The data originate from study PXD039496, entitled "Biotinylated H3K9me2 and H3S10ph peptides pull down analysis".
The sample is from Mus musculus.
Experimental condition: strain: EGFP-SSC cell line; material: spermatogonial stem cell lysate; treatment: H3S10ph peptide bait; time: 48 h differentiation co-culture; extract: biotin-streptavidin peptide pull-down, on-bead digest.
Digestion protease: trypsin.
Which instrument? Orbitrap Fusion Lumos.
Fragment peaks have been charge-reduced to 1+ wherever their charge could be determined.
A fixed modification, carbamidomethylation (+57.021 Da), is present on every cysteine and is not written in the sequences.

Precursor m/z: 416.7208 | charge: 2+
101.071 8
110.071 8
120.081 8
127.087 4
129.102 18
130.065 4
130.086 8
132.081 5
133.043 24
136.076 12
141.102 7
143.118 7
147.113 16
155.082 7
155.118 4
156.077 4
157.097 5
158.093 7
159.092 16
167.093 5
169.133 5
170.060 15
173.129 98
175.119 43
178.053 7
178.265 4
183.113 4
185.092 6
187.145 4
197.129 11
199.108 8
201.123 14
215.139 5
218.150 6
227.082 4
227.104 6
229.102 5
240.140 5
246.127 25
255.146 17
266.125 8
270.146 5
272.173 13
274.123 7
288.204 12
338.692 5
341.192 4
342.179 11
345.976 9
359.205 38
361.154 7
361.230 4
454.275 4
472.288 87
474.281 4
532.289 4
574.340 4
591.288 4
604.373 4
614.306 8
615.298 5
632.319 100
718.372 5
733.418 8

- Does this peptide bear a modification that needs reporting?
  No, none to report.

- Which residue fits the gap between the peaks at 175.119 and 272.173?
  The gap equals 97.054 and corresponds to proline (P), which has a residue mass of 97.053.

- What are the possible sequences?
  SLCISPR
Estimated confidence: very high, 99%
Other candidates: none found

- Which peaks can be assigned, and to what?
  175.12 [y1 +R], 272.17 [y2 +P], 359.21 [y3 +S], 472.29 [y4 +I], 632.32 [y5 +C], 201.12 [b2 +SL], 361.15 [b3 +C], 158.09 [y1-NH3], 255.15 [y2-NH3], 341.19 [y3-H2O], 342.18 [y3-NH3], 454.28 [y4-H2O], 614.31 [y5-H2O], 615.30 [y5-NH3], 183.11 [b2-H2O], 173.13 [a2], 157.10 [SP-CO internal], 185.09 [SP internal], 246.13 [LC-CO internal], 274.12 [LC internal], 133.04 [imm. C(cam)]

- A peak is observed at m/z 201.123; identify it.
  m/z 201.123 is b2: the first 2 residues (SL), charge 1+.